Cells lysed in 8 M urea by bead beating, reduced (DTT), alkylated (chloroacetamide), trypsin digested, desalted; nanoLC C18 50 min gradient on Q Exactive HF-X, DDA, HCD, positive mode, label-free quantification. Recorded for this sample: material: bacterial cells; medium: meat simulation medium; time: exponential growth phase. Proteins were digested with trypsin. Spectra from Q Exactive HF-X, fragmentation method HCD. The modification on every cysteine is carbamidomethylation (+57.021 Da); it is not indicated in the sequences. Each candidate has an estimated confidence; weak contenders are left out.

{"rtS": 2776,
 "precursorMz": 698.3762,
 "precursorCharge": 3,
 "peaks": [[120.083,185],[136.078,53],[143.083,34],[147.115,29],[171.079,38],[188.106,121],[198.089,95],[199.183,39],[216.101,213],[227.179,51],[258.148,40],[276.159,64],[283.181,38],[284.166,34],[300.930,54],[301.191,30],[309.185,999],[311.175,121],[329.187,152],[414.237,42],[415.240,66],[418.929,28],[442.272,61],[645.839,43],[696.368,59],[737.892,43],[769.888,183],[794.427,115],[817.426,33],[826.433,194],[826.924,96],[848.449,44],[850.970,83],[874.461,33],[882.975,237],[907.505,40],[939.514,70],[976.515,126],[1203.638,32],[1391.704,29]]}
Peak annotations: 147.115 y1, 276.159 y2, 848.449 y7, 976.515 y9, 1203.638 y11, 645.839 y12++, 696.368 y13++, 769.888 y14++, 826.433 y15++, 882.975 y16++, 939.514 y17++, 216.101 b2, 329.187 b3, 442.272 b4, 258.148 y2-H2O, 737.892 y14-CH4SO++, 794.427 y15-CH4SO++, 817.426 y15-H2O++, 850.970 y16-CH4SO++, 874.461 y16-NH3++, 198.089 b2-H2O, 311.175 b3-H2O, 188.106 a2, 301.191 a3, 199.183 internal IL-CO, 227.179 internal IL
Top candidate: NTILIM[+15.9949]TSNLGATSLRDEK (99%)
Modifications: oxidation on M6 | Elemental formula: C87H153N25O32S | Precursor error: +11.1 ppm | Backbone bonds with an ion: 11 of 18 | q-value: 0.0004 | Source protein: ATP-dependent Clp protease ATP-binding subunit (RAK27_12115, A0AAW9JXQ5) | Protein positions: 661-679 | Taxon: Carnobacterium maltaromaticum | Stretches of unproven order: N1-T2, N9-L10, G11-A12, T13-D17